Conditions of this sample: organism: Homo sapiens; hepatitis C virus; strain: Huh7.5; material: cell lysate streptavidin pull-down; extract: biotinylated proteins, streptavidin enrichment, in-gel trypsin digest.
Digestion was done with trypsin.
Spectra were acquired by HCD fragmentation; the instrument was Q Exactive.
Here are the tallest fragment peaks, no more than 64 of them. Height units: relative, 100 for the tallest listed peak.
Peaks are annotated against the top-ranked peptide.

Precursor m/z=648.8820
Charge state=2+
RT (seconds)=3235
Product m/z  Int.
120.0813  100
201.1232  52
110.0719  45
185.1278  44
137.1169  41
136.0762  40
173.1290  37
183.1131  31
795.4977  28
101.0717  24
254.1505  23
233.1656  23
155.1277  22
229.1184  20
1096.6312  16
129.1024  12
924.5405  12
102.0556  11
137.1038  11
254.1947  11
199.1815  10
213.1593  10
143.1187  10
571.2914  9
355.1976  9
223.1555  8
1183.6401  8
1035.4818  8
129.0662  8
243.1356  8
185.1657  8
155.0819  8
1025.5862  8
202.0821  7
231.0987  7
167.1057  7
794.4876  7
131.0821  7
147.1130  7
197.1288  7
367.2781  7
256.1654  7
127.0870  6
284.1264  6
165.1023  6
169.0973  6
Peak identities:
* 155.1277 = y1 +K[Label:13C(6)15N(2)]
* 254.1947 = y2 +V
* 367.2781 = y3 +I
* 795.4977 = y7
* 924.5405 = y8 +E
* 1025.5862 = y9 +T
* 1096.6312 = y10 +A
* 201.1232 = b2 +LS
* 137.1169 = y1-H2O
* 183.1131 = b2-H2O
* 254.1505 = b3-H2O
* 355.1976 = b4-H2O
* 173.1290 = a2
* 102.0556 = immonium E
ID: LSATESIVEIVK[Label:13C(6)15N(2)]
Certainty: very high
Could also be: -
Formula: C51[13C]6H101N11[15N]2O20 | Calculated mass: 1295.7428 Da | Bond coverage: 7 of 11 | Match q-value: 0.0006 | Measured neutral mass: 1295.749 Da